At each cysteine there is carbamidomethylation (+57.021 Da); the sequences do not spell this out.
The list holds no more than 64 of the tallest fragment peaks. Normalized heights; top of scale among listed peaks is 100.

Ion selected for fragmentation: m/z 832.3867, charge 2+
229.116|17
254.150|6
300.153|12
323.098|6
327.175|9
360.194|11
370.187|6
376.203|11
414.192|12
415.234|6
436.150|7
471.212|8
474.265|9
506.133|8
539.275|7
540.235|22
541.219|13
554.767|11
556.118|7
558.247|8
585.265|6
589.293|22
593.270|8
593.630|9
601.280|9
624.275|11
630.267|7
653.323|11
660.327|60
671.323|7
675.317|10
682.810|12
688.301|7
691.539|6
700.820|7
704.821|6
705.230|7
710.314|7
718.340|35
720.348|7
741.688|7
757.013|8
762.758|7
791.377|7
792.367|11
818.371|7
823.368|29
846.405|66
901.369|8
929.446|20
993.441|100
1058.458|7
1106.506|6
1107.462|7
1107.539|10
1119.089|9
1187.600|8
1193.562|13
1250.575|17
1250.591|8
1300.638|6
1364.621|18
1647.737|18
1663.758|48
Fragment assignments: y8 at 993.44; y7 at 846.41; y6 at 660.33; prec at 1663.76; y13++ at 718.34; prec-H2O++ at 823.37; b6-H2O at 540.24; y5 at 589.29; y8-CH4SO at 929.45; y12 at 1364.62; b2 at 229.12; b6-NH3 at 541.22; y10 at 1193.56; b3 at 300.15; b4 at 414.19; y12++ at 682.81; b7-H2O at 653.32; y4 at 474.27; b6 at 558.25; y11 at 1250.59; b5 at 471.21; b8 at 818.37; b10-NH3 at 1058.46; b7 at 671.32; y9 at 1106.51
Top candidate: DLANGSIM(+15.99)WADVEAR
Certainty: 99%
Alternative assignments: none in contention
Modifications: oxidation on M8; Calculated monoisotopic mass: 1662.7672 Da; Mass error: -5.0 ppm; Intensity explained: 64%; Backbone bonds with an ion: 10 of 14; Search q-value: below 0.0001; Measured neutral mass: 1662.759 Da

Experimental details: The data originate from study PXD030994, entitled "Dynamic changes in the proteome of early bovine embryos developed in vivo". The sample analysed here came from Bos taurus. Experimental condition: strain: Holstein (donor dams); material: pooled embryos; setting: developed in vivo; time: 8-12 cell stage. Proteolysis: trypsin. The experiment used timsTOF Pro as its mass spectrometer.